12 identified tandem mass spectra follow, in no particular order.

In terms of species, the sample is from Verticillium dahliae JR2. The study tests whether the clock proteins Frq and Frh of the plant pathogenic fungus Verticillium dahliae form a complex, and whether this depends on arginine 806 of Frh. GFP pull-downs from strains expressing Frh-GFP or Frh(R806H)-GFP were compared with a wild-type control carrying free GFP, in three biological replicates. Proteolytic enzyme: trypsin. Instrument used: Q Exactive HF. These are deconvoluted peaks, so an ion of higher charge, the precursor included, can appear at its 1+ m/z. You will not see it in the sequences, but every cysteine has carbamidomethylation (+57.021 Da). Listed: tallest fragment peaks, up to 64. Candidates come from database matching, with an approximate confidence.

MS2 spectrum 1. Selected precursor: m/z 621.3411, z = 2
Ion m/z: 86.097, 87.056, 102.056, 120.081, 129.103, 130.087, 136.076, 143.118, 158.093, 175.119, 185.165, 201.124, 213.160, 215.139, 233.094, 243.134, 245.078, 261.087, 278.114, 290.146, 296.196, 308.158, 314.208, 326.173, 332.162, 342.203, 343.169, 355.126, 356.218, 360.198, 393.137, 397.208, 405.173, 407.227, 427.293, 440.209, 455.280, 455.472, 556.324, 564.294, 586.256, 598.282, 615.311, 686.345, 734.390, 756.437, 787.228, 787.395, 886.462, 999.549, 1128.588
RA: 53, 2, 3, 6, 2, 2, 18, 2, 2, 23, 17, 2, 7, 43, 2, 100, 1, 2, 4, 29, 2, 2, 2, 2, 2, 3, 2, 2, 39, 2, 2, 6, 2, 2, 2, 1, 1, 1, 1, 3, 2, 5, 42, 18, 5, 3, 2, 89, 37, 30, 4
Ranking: {"IELVTAPLDDR": "99%"}
Interpreted peaks: {"86.10": "imm(L/I)", "102.06": "imm(E)", "158.09": "y1-NH3", "175.12": "y1", "185.17": "int. LV-CO", "201.12": "int. VT", "213.16": "int. LV", "215.14": "a2", "243.13": "b2", "290.15": "y2", "296.20": "int. LVT-H2O", "308.16": "y5 2+", "314.21": "int. LVT", "326.17": "int. PLD", "342.20": "int. ELV", "356.22": "b3", "397.21": "int. APLD", "405.17": "y3", "598.28": "y5-NH3", "615.31": "y5", "686.35": "y6", "787.40": "y7", "886.46": "y8", "999.55": "y9", "1128.59": "y10"}

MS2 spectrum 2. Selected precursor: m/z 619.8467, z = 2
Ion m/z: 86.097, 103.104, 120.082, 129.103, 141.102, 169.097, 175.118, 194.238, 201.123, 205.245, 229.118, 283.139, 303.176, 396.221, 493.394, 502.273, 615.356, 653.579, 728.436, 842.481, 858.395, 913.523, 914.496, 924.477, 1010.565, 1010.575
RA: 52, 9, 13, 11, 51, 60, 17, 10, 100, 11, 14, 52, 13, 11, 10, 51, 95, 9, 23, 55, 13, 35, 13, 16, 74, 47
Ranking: {"DLPANLLQAQR": "99%"}
Interpreted peaks: {"86.10": "imm(L/I)", "141.10": "int. PA-CO", "169.10": "int. PA", "175.12": "y1", "201.12": "a2", "229.12": "b2", "283.14": "int. PAN", "303.18": "y2", "396.22": "int. LPAN", "502.27": "y4", "615.36": "y5", "728.44": "y6", "842.48": "y7", "913.52": "y8", "1010.58": "y9"}

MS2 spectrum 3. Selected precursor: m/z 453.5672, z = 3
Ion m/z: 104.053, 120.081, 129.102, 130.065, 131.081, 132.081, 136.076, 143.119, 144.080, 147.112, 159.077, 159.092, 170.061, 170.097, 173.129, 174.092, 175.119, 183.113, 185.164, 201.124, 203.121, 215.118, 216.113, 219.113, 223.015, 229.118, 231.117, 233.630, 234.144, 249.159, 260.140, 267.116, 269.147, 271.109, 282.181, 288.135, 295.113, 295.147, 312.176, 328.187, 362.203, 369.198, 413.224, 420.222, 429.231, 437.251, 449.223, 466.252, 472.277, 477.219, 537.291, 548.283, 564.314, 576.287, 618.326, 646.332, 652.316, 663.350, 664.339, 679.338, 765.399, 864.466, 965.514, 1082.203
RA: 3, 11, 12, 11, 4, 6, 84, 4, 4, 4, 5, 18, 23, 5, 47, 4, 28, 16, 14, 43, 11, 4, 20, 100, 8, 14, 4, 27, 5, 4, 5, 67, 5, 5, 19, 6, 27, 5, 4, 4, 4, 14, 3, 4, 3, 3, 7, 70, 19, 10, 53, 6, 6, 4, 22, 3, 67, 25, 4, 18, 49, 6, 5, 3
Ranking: {"YMVTVIDAPGHR": "99%"}
Interpreted peaks: {"104.05": "imm(M)", "136.08": "imm(Y)", "173.13": "int. VT-CO", "175.12": "y1", "183.11": "int. VT-H2O", "201.12": "int. VT", "203.12": "int. MV-CO", "229.12": "int. ID", "231.12": "int. MV", "233.63": "y4 2+", "267.12": "a2", "269.15": "y5 2+", "295.11": "b2", "295.15": "y2-NH3", "312.18": "y2", "328.19": "int. VID", "369.20": "y3", "429.23": "int. TVID", "449.22": "y4-NH3", "466.25": "y4", "477.22": "b4-H2O", "537.29": "y5", "576.29": "b5-H2O", "652.32": "y6", "765.40": "y7", "864.47": "y8", "965.51": "y9"}

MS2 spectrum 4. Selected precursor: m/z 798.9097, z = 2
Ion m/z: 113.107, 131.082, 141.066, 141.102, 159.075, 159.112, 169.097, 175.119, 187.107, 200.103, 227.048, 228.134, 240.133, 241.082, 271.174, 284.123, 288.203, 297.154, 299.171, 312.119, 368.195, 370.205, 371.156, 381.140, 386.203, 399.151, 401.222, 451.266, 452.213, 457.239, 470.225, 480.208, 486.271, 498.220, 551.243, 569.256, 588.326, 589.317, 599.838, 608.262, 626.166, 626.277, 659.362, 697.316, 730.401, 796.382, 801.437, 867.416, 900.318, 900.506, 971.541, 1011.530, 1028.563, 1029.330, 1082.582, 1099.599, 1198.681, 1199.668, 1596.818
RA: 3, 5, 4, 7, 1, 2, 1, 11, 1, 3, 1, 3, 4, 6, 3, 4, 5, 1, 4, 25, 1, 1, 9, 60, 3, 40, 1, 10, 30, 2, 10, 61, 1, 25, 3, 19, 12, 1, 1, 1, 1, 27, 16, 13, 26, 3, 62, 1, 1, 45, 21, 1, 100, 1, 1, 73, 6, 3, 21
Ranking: {"[-17.0265]-QEASVAGAVAAAHYIR": "99%"}
Interpreted peaks: {"131.08": "int. AS-CO", "141.07": "int. AS-H2O", "159.08": "int. AS", "159.11": "int. SV-CO", "169.10": "int. SV-H2O", "175.12": "y1", "187.11": "int. SV", "200.10": "int. AGA", "228.13": "int. VAG", "241.08": "b2", "271.17": "y2-NH3", "284.12": "a3", "288.20": "y2", "299.17": "int. VAGA", "312.12": "b3", "371.16": "a4", "381.14": "b4-H2O", "399.15": "b4", "451.27": "y3", "470.23": "a5", "480.21": "b5-H2O", "486.27": "y9 2+", "498.22": "b5", "551.24": "b6-H2O", "569.26": "b6", "588.33": "y4", "599.84": "y12 2+", "608.26": "b7-H2O", "626.28": "b7", "659.36": "y5", "697.32": "b8", "730.40": "y6", "796.38": "b9", "801.44": "y7", "867.42": "b10", "900.51": "y8", "971.54": "y9", "1011.53": "y10-NH3", "1028.56": "y10", "1082.58": "y11-NH3", "1099.60": "y11", "1596.82": "parent"}

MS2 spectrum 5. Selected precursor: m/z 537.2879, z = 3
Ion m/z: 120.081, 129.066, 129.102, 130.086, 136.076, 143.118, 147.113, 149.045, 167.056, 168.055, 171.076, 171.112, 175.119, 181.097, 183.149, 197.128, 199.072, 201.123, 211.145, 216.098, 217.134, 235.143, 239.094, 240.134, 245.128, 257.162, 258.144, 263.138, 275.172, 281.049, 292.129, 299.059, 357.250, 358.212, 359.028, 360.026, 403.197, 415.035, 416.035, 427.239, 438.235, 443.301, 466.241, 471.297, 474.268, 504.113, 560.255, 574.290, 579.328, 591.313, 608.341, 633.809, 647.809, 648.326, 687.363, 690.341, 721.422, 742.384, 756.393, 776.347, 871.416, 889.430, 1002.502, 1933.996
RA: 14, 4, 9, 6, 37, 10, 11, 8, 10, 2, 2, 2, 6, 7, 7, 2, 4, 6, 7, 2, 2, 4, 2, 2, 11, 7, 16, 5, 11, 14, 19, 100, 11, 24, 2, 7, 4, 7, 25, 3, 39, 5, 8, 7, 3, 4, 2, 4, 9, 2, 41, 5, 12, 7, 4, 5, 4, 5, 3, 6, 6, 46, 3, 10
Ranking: {"IPFISESDLAVYQK": "99%"}
Interpreted peaks: {"120.08": "imm(F)", "129.10": "y1-H2O", "130.09": "y1-NH3", "136.08": "imm(Y)", "143.12": "int. AV-CO", "147.11": "y1", "171.11": "int. AV", "183.15": "a2", "201.12": "int. IS", "211.15": "b2", "217.13": "int. PF-CO", "235.14": "int. VY-CO", "245.13": "int. PF", "257.16": "y2-H2O", "258.14": "y2-NH3", "263.14": "int. VY", "275.17": "y2", "292.13": "int. YQ", "358.21": "b3", "438.24": "y3", "443.30": "a4", "471.30": "b4", "574.29": "int. PFISE", "591.31": "y5-NH3", "608.34": "y5", "721.42": "y6", "756.39": "b7-H2O", "871.42": "b8-H2O", "889.43": "b8"}

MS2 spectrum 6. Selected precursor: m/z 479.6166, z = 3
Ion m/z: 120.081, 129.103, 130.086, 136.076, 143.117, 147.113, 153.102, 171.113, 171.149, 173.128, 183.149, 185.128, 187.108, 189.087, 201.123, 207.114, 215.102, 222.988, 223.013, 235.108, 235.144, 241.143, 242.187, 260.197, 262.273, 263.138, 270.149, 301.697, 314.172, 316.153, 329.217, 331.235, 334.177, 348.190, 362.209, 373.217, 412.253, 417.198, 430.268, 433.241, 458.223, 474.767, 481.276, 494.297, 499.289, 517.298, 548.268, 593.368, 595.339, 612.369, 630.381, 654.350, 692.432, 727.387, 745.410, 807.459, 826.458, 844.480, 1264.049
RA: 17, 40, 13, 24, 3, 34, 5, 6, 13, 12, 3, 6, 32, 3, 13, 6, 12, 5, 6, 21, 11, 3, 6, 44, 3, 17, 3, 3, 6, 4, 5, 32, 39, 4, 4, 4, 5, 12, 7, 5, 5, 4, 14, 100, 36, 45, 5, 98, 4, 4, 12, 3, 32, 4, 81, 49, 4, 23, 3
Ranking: {"KTVTSLDVVYALK": "99%"}
Interpreted peaks: {"129.10": "y1-H2O", "130.09": "y1-NH3", "136.08": "imm(Y)", "147.11": "y1", "173.13": "int. TV-CO", "185.13": "int. AL", "187.11": "int. DV-CO", "189.09": "int. TS", "201.12": "int. TV", "207.11": "int. YA-CO", "215.10": "int. DV", "235.11": "int. YA", "235.14": "int. VY-CO", "242.19": "y2-H2O", "260.20": "y2", "263.14": "int. VY", "314.17": "int. DVV", "316.15": "int. SLD", "329.22": "b3", "331.24": "y3", "334.18": "int. VYA", "348.19": "int. YAL", "362.21": "int. VVY", "412.25": "b4-H2O", "417.20": "int. TSLD", "430.27": "b4", "433.24": "int. VVYA", "494.30": "y4", "499.29": "b5-H2O", "517.30": "b5", "593.37": "y5", "595.34": "y11-H2O 2+", "612.37": "b6-H2O", "630.38": "b6", "692.43": "y6", "745.41": "b7", "807.46": "y7", "826.46": "b8-H2O", "844.48": "b8"}

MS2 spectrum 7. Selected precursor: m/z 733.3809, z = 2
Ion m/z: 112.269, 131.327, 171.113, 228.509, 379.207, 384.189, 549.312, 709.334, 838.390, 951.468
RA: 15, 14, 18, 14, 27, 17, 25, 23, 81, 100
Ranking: {"LGGSSLLECAVFGR": "90%"}
Interpreted peaks: {"171.11": "b2", "379.21": "y3", "384.19": "b5-H2O", "549.31": "y5", "709.33": "y6", "838.39": "y7", "951.47": "y8"}

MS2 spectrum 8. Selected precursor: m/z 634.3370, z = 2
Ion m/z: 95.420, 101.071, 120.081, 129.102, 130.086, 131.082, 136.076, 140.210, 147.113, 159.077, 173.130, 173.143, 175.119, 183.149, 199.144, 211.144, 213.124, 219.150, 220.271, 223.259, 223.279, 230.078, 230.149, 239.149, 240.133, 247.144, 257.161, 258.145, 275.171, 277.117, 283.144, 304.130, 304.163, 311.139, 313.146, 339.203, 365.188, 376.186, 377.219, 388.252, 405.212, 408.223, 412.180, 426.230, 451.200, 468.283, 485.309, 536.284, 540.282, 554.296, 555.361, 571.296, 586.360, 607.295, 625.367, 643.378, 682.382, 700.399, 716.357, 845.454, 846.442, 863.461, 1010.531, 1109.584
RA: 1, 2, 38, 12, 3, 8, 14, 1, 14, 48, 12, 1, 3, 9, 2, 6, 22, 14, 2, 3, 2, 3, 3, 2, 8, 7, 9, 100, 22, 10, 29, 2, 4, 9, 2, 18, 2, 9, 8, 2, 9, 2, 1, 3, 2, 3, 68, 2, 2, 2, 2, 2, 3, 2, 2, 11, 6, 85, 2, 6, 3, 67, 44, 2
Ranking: {"TGVFYGGTPIQK": "99%"}
Interpreted peaks: {"101.07": "imm(Q)", "120.08": "imm(F)", "129.10": "y1-H2O", "130.09": "y1-NH3", "131.08": "a2", "136.08": "imm(Y)", "147.11": "y1", "159.08": "b2", "183.15": "int. PI-CO", "211.14": "int. PI", "219.15": "int. VF-CO", "230.15": "a3", "240.13": "b3-H2O", "247.14": "int. VF", "257.16": "y2-H2O", "258.15": "b3", "275.17": "y2", "283.14": "int. FY-CO", "304.16": "int. GVF", "311.14": "int. FY", "339.20": "int. PIQ", "377.22": "a4", "388.25": "y3", "405.21": "b4", "468.28": "y4-NH3", "485.31": "y4", "586.36": "y5", "625.37": "y6-H2O", "643.38": "y6", "682.38": "y7-H2O", "700.40": "y7", "845.45": "y8-H2O", "846.44": "y8-NH3", "863.46": "y8", "1010.53": "y9"}

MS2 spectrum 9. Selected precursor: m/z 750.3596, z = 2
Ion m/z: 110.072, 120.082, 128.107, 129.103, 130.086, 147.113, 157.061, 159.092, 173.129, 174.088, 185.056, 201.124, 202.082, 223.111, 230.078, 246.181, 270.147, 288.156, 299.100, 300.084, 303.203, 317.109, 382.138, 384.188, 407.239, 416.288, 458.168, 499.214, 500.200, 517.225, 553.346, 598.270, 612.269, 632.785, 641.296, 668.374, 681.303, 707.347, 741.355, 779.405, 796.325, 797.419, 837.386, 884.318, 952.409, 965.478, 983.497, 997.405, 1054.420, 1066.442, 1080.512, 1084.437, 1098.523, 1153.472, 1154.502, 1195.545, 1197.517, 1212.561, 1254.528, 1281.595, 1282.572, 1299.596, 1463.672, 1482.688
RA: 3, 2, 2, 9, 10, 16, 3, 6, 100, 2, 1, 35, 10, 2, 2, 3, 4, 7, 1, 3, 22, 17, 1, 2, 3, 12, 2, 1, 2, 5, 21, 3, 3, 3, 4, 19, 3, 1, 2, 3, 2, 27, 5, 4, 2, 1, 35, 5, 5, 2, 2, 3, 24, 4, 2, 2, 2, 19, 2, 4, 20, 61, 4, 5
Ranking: {"SLSNDWEDHLGVK": "99%"}
Interpreted peaks: {"110.07": "imm(H)", "129.10": "y1-H2O", "130.09": "y1-NH3", "147.11": "y1", "159.09": "imm(W)", "173.13": "a2", "174.09": "int. SN-CO", "201.12": "b2", "202.08": "int. SN", "230.08": "int. ND", "246.18": "y2", "270.15": "b3-H2O", "288.16": "b3", "299.10": "int. SND-H2O", "303.20": "y3", "317.11": "int. SND", "382.14": "int. EDH", "384.19": "b4-H2O", "407.24": "int. HLGV", "416.29": "y4", "499.21": "b5-H2O", "500.20": "b5-NH3", "517.23": "b5", "553.35": "y5", "598.27": "y10-NH3 2+", "641.30": "y11-H2O 2+", "668.37": "y6", "741.36": "parent-H2O 2+", "779.41": "y7-H2O", "797.42": "y7", "965.48": "y8-H2O", "983.50": "y8", "1080.51": "y9-H2O", "1084.44": "b9", "1098.52": "y9", "1195.55": "y10-NH3", "1197.52": "b10", "1212.56": "y10", "1254.53": "b11", "1281.60": "y11-H2O", "1282.57": "y11-NH3", "1299.60": "y11"}

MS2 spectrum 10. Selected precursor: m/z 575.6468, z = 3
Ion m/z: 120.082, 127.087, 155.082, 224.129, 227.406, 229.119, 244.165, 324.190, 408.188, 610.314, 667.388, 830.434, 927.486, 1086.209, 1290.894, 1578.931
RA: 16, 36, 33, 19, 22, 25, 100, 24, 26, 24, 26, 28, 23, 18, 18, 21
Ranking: {"QTLDIGIGPYFYLPK": "90%"}
Interpreted peaks: {"120.08": "imm(F)", "127.09": "int. GP-CO", "155.08": "int. GP", "229.12": "int. LD", "244.17": "y2", "408.19": "int. PYF", "610.31": "b6-H2O", "667.39": "y5", "830.43": "y6", "927.49": "y7"}

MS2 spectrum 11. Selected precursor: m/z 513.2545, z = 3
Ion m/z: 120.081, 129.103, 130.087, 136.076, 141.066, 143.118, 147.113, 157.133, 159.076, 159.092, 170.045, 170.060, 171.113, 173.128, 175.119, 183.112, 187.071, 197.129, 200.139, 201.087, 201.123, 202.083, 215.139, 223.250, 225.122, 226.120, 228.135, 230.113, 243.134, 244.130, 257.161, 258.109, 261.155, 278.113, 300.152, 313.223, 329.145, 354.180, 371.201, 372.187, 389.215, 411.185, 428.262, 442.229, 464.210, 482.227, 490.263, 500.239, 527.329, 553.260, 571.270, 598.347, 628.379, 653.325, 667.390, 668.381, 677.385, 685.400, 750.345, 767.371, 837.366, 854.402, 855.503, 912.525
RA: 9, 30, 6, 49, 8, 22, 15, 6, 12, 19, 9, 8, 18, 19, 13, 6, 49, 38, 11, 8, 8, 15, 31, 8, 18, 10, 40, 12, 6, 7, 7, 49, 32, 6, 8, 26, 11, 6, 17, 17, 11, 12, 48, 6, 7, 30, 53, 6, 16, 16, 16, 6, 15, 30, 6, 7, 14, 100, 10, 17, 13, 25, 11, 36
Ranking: {"ELGEAALSNYTQNK": "99%"}
Interpreted peaks: {"129.10": "y1-H2O", "130.09": "y1-NH3", "136.08": "imm(Y)", "147.11": "y1", "215.14": "a2", "225.12": "b2-H2O", "243.13": "b2", "244.13": "y2-NH3", "258.11": "int. GEA", "261.16": "y2", "300.15": "b3", "329.15": "int. GEAA", "371.20": "y3-H2O", "372.19": "y3-NH3", "389.22": "y3", "411.19": "b4-H2O", "482.23": "b5-H2O", "490.26": "y4", "500.24": "b5", "553.26": "b6-H2O", "571.27": "b6", "653.33": "y5", "750.35": "y6-NH3", "767.37": "y6", "837.37": "y7-NH3", "854.40": "y7"}

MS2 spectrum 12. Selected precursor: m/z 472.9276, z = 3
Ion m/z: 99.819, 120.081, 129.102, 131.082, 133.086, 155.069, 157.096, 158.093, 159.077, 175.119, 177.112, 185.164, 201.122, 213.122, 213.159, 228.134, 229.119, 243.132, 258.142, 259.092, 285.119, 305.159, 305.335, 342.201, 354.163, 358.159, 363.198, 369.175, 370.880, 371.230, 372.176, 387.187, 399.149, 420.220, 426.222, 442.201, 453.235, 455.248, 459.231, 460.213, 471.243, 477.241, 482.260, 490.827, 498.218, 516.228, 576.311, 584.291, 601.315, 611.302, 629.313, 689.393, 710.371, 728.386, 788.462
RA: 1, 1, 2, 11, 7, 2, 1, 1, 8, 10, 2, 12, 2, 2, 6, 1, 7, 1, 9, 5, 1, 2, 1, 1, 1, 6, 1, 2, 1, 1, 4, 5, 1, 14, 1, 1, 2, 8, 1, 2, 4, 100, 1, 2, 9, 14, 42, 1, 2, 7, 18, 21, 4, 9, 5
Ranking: {"SAVEEIVLVGGSTR": "99%"}
Interpreted peaks: {"129.10": "int. VG-CO", "131.08": "a2", "157.10": "int. VG", "158.09": "y1-NH3", "159.08": "b2", "175.12": "y1", "185.16": "int. IV-CO", "201.12": "int. VE-CO", "213.16": "int. IV", "229.12": "int. VE", "243.13": "int. EI", "258.14": "b3", "259.09": "int. EE", "342.20": "int. EIV", "354.16": "int. EEI-H2O", "358.16": "int. VEE", "363.20": "y3", "369.18": "b4-H2O", "372.18": "int. EEI", "387.19": "b4", "420.22": "y4", "459.23": "y5-H2O", "460.21": "y5-NH3", "471.24": "int. VEEI", "477.24": "y5", "498.22": "b5-H2O", "516.23": "b5", "576.31": "y6", "601.32": "a6", "611.30": "b6-H2O", "629.31": "b6", "689.39": "y7", "710.37": "b7-H2O", "728.39": "b7", "788.46": "y8"}